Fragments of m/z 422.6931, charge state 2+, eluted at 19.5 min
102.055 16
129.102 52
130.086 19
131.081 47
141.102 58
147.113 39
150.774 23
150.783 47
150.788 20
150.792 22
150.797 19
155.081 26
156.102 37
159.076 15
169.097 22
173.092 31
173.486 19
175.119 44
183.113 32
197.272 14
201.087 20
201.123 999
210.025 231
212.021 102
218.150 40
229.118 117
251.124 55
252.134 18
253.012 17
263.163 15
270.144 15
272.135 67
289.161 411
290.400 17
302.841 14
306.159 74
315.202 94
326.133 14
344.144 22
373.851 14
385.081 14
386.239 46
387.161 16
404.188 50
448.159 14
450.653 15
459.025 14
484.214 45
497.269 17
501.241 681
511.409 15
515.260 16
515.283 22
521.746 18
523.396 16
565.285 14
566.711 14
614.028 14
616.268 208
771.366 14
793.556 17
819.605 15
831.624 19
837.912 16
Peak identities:
m/z 175.119: y1 +R
m/z 289.161: y2 +N
m/z 404.188: y3 +D
m/z 501.241: y4 +P
m/z 251.124: y4++
m/z 616.268: y5 +D
m/z 229.118: b2 +DI
m/z 344.144: b3 +D
m/z 272.135: y2-NH3
m/z 387.161: y3-NH3
m/z 484.214: y4-NH3
m/z 326.133: b3-H2O
m/z 201.123: a2
Proposed peptides:
1. DIDPDNR, probability 0.99
PTMs: none
Calculated mass: 843.3723 Da
Protein match: EF-hand domain-containing protein (CHLRE_03g150300v5, A8J2Q0)
Residues: 51-57
Observed mass: 843.372 Da

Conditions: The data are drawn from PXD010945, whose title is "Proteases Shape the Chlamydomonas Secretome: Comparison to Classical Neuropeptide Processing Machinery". The sample was obtained from Chlamydomonas reinhardtii. Sample conditions: material: soluble secretome of mating gametes; extract: SDS-PAGE gel slice, tryptic digest. Proteins were subjected to digestion with trypsin. The spectra were recorded on Orbitrap Fusion.